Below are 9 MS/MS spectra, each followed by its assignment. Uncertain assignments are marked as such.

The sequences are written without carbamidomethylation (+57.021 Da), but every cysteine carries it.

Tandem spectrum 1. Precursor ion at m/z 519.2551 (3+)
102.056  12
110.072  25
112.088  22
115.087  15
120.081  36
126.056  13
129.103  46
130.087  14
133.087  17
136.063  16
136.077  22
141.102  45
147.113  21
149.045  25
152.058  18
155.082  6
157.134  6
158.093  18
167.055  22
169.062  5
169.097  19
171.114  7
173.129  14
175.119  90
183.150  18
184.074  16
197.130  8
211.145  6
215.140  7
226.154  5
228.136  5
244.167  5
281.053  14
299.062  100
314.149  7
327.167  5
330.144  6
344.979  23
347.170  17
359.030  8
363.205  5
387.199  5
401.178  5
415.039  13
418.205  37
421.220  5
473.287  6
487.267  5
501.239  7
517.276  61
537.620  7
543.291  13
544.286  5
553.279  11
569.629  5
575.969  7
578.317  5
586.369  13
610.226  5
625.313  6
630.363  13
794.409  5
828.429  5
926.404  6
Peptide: no peptide assigned

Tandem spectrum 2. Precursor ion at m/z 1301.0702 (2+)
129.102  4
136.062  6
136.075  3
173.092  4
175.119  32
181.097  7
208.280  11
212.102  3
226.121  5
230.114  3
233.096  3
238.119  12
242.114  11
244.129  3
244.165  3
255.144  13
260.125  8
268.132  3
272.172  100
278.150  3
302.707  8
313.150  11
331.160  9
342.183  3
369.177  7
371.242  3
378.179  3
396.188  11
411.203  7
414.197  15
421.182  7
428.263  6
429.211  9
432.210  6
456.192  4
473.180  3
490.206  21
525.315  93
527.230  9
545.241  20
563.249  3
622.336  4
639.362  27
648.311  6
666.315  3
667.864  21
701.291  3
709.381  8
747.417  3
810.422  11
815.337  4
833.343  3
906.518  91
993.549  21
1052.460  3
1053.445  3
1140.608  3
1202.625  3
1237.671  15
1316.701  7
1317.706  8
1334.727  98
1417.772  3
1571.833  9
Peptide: none found

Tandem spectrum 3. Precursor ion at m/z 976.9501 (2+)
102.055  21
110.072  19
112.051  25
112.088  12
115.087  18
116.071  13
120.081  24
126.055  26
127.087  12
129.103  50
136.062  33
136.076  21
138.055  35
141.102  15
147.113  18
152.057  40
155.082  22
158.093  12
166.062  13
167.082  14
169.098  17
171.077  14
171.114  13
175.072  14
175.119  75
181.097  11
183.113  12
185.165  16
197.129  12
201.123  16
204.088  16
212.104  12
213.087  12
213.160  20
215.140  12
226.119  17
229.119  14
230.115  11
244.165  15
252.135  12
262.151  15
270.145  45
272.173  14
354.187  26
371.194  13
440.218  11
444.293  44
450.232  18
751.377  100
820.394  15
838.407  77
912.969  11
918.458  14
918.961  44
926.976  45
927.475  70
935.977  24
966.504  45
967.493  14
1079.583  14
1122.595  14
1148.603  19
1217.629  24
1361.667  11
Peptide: SSLTSGSSS(+79.97)IKSPGFSTSR, probability 0.60; SSLT(+79.97)SGSSSIKSPGFSTSR, probability 0.10; SSLTSGSS(+79.97)SIKSPGFSTSR, probability 0.10; SSLTSGS(+79.97)SSIKSPGFSTSR, probability 0.05
Annotated peaks for the first candidate: 175.119 (y1), 262.151 (y2), 450.232 (y4), 751.377 (y7), 838.407 (y8), 966.504 (y9), 1079.583 (y10), 175.072 (b2), 158.093 (y1-17), 820.394 (y8-18), 1148.603 (y11-98), 270.145 (b3-18), 371.194 (b4-18), 112.088 (immonium R-17), 120.081 (immonium F), 967.493 (y9 iso1)

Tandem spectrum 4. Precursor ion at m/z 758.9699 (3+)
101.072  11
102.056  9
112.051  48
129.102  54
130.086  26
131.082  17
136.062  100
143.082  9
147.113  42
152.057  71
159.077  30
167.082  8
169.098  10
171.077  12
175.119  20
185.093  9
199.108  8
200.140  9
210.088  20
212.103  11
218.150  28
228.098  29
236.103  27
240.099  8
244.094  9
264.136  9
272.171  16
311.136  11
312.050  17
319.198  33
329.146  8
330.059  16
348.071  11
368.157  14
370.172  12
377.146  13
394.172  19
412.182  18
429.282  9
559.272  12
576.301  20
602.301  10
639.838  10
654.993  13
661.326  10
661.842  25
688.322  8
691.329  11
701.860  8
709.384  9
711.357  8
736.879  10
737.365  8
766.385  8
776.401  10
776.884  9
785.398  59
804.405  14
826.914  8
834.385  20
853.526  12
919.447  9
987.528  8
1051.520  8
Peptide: TGS(+79.97)TT(+79.97)PS(+79.97)AGRSLDLDQETAK, probability 0.45; TGS(+79.97)TT(+79.97)PSAGRS(+79.97)LDLDQETAK, probability 0.40
Annotated peaks for the first candidate: 147.113 (y1), 218.150 (y2), 319.198 (y3), 576.301 (y5), 691.329 (y6), 804.405 (y7), 919.447 (y8), 834.385 (y15^2), 159.077 (b2), 129.102 (y1-18), 130.086 (y1-17), 200.140 (y2-18), 559.272 (y5-17), 736.879 (y14-98^2), 785.398 (y15-98^2), 228.098 (b3-98), 329.146 (b4-98), 131.082 (a2), 101.072 (immonium Q), 102.056 (immonium E)

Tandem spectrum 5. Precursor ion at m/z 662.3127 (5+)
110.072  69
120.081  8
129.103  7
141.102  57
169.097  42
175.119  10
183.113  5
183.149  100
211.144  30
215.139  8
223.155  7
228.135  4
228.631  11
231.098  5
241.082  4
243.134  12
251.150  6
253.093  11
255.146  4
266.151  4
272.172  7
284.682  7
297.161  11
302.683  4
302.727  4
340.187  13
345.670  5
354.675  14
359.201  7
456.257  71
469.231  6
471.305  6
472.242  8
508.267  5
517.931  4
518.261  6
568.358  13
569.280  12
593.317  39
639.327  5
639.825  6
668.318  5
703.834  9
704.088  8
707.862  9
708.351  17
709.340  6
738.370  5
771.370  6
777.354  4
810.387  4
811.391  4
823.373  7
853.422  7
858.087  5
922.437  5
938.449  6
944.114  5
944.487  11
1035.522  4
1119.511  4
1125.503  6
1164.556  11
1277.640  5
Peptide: none found

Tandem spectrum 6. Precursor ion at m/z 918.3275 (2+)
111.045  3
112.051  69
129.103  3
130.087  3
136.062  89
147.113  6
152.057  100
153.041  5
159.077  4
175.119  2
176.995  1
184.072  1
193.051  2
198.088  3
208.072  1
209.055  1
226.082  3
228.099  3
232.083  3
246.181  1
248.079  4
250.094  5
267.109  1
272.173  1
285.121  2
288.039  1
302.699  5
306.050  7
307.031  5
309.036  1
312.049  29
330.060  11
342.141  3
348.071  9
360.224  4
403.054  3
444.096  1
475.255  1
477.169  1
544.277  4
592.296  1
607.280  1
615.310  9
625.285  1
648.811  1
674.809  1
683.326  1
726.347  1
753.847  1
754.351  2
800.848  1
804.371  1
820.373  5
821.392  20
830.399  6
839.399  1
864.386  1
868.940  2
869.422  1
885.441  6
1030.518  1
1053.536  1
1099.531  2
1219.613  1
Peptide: no confident match

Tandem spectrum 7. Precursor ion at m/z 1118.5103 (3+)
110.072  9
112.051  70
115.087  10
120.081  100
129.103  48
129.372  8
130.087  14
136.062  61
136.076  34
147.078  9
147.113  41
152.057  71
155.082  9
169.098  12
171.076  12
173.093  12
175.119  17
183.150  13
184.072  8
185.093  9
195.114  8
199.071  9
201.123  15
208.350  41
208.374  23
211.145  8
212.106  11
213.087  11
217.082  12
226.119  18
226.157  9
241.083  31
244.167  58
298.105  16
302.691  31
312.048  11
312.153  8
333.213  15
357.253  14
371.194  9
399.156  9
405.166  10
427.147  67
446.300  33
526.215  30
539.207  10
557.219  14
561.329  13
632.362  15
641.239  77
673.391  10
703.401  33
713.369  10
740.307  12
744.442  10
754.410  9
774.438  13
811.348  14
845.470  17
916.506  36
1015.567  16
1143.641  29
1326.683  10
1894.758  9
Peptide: unidentified

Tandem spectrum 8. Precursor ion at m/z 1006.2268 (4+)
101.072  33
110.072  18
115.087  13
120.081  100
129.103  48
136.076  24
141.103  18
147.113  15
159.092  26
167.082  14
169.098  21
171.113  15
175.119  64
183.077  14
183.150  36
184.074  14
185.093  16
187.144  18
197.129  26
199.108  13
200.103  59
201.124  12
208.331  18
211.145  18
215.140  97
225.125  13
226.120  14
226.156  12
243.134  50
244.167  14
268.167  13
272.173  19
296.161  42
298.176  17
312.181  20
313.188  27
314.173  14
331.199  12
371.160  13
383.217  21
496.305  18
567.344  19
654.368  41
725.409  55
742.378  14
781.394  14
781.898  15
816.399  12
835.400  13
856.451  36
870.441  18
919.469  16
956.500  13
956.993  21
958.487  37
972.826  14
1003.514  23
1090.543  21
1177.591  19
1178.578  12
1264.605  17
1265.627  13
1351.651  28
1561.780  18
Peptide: no peptide assigned

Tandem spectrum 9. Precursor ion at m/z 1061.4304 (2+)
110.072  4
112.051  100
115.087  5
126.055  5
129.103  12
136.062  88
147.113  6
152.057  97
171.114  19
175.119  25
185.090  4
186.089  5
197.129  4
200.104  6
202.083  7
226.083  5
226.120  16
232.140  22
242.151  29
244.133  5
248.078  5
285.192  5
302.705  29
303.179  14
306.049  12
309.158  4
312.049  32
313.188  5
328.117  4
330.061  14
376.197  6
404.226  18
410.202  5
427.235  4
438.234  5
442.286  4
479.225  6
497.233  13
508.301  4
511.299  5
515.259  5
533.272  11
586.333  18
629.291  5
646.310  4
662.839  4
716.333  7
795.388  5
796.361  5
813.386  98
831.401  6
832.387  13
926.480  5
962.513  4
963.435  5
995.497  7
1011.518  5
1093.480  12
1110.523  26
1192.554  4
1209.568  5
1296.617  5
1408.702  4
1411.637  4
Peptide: none found

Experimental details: Sample species: Neurospora crassa. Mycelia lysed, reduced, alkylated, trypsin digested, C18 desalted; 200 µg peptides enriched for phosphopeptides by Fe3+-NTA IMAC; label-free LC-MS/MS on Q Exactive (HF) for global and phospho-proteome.